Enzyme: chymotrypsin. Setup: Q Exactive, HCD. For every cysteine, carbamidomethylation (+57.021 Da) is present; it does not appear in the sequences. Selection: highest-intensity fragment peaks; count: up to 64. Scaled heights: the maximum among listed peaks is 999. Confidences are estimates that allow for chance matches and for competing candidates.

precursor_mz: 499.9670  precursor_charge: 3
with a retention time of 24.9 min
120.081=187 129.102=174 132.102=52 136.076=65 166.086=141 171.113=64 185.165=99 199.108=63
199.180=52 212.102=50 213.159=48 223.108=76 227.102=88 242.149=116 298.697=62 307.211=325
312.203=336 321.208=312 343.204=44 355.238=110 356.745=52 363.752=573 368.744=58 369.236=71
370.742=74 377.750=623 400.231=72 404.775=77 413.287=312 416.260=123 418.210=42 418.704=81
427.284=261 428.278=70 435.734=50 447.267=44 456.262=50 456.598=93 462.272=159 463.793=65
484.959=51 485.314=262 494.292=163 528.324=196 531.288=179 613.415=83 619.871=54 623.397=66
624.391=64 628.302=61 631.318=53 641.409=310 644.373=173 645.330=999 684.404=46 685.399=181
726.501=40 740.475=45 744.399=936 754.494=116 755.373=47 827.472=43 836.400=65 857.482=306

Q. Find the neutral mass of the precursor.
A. The expression (m/z − 1.00728) × 3 evaluates to 1496.879 Da.

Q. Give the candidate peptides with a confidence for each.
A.
1) KRDKIIVNDRQL: confident, 99%

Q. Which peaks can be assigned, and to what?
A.
132.102: y1
416.260: y3
531.288: y4
645.330: y5
744.399: y6
857.482: y7
685.399: y11^2+
400.231: b3
528.324: b4
641.409: b5
321.208: b5^2+
754.494: b6
377.750: b6^2+
427.284: b7^2+
619.871: b10^2+
242.149: y2-18
628.302: y5-17
623.397: b5-18
312.203: b5-18^2+
368.744: b6-18^2+
369.236: b6-17^2+
613.415: a5
726.501: a6
494.292: parent-17^3+
185.165: internal IV-28
213.159: internal IV

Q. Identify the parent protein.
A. RNA-splicing ligase RtcB homolog (RTCB, Q9Y3I0), residues 282 to 293.